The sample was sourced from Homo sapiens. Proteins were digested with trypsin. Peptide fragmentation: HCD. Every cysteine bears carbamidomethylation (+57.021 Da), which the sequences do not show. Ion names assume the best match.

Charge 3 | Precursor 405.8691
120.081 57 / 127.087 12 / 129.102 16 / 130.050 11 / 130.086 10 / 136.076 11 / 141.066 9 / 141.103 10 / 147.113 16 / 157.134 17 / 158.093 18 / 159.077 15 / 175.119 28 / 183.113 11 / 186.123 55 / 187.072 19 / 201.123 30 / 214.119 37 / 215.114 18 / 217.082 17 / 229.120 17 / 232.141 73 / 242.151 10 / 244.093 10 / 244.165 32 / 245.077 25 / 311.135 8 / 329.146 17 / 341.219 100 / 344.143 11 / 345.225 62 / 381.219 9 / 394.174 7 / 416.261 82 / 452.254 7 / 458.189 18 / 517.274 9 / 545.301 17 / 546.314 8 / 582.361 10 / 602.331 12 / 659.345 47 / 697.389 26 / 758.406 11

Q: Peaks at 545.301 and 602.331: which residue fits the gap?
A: Between the peaks lies a gap of 57.030, matching glycine (G), for which the residue mass is 57.021.

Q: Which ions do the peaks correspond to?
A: 175.12: y1 +R; 232.14: y2 +G; 345.23: y3 +L; 416.26: y4 +A; 545.30: y5 +E; 602.33: y6 +G; 659.35: y7 +G; 758.41: y8 +V; 214.12: b2 +NV; 329.15: b3 +D; 458.19: b4 +E; 158.09: y1-NH3; 215.11: y2-NH3; 311.14: b3-H2O; 186.12: a2; 159.08: internal GE-CO; 187.07: internal GE; 201.12: internal EV-CO; 217.08: internal DE-CO; 229.12: internal EV; 242.15: internal ALG; 244.09: internal GGE; 245.08: internal DE; 344.14: internal VDE

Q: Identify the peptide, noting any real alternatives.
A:
  NVDEVGGEALGR - 99%

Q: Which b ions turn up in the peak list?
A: b2, b3 and b4.

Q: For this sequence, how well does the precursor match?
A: Compared with the calculated m/z (405.8703), the error amounts to -3.0 ppm.

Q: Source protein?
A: Hemoglobin subunit beta (HBB, P68871), residues 20 to 31.